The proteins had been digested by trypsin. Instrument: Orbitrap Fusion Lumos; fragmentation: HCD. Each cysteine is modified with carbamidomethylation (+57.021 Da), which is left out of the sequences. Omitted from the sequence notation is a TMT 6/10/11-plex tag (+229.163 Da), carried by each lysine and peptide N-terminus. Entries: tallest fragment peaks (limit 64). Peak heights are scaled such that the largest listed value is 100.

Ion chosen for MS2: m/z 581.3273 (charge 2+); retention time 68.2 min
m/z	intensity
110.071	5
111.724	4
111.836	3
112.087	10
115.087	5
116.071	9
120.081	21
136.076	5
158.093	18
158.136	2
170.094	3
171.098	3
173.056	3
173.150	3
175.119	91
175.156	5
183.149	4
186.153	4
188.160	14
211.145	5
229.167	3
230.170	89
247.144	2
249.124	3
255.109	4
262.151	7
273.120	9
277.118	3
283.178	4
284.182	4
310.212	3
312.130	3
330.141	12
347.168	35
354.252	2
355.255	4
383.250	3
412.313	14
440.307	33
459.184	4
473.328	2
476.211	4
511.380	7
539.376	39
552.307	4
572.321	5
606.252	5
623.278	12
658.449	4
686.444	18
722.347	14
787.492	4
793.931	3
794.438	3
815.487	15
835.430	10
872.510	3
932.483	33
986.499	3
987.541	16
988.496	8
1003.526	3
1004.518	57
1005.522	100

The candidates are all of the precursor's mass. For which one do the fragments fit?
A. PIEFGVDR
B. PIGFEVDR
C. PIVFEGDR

C, which is PIVFEGDR.

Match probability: 0.99
Matched peaks:
  112.087 Imm-R-NH3
  120.081 Imm-F
  158.093 y1-NH3
  173.056 internal-GD
  175.119 y1
  230.170 intact tag
  247.144 internal-VF
  249.124 internal-FE-CO
  273.120 y2-NH3
  277.118 internal-FE
  330.141 y3-NH3
  347.168 y3
  412.313 a2
  440.307 b2
  459.184 y4-NH3
  476.211 y4
  511.380 a3
  539.376 b3
  572.321 prec-H2O++
  606.252 y5-NH3
  623.278 y5
  658.449 a4
  686.444 b4
  722.347 y6
  787.492 a5
  815.487 b5
  835.430 y7
  872.510 b6
  987.541 b7